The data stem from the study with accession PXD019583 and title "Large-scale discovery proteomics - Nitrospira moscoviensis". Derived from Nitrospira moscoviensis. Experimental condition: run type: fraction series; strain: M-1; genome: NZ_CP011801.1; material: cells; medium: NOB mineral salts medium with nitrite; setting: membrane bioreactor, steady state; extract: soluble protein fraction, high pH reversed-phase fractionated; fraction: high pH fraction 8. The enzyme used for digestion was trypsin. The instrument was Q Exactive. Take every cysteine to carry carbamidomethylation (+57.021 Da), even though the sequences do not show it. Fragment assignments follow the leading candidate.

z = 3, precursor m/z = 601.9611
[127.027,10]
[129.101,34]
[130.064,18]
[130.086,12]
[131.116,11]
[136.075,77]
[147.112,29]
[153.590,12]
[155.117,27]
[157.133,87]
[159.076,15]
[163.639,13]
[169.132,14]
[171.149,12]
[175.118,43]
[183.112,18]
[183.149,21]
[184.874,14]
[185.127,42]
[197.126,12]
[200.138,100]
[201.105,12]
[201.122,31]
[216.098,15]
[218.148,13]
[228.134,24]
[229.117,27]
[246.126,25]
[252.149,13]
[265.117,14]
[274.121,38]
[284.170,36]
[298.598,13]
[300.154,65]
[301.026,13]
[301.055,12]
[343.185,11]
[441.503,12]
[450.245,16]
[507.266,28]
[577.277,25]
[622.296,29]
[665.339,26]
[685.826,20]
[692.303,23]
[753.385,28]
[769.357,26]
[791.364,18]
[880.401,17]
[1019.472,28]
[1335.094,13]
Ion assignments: 175.118 y1 +R, 450.245 y3 +QF, 622.296 y5 +GD, 769.357 y6 +F, 665.339 b5, 880.401 y7-17
Assignment: ELRHELEQFGDQFR, probability 90%
PTMs: none | Chemical formula: C79H118N24O25 | Monoisotopic mass: 1802.8700 Da | Error: -4.7 ppm | Intensity explained: 12% | Bond coverage: 5 of 13 | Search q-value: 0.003 | Species: Nitrospira moscoviensis